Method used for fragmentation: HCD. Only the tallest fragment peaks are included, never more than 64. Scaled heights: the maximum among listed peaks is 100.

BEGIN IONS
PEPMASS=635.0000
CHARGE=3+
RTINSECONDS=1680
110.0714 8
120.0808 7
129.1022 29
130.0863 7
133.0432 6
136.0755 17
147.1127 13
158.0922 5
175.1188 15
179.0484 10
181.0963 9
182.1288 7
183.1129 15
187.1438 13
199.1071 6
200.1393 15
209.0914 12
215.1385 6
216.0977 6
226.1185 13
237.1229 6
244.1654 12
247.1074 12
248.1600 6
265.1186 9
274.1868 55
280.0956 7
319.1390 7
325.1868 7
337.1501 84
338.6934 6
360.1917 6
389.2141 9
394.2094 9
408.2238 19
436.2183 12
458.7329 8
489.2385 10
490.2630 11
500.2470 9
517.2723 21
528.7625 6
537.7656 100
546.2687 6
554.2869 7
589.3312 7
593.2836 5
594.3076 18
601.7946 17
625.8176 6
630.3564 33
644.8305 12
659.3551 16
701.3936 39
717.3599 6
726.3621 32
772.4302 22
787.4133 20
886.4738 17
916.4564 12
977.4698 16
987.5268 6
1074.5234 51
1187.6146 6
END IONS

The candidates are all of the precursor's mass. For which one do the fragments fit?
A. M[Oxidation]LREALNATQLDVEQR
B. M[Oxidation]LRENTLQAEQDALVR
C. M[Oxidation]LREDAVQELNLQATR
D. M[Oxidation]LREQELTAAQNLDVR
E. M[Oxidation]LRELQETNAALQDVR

E (M[Oxidation]LRELQETNAALQDVR).

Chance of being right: 0.90
Annotated peaks: 175.1188: y1, 274.1868: y2, 389.2141: y3, 517.2723: y4, 630.3564: y5, 701.3936: y6, 772.4302: y7, 886.4738: y8, 987.5268: y9, 546.2687: b4, 659.3551: b5, 787.4133: b6, 394.2094: b6++, 916.4564: b7, 458.7329: b7++, 601.7946: b10++, 158.0922: y1-NH3, 500.2470: y4-NH3, 593.2836: b10-NH3++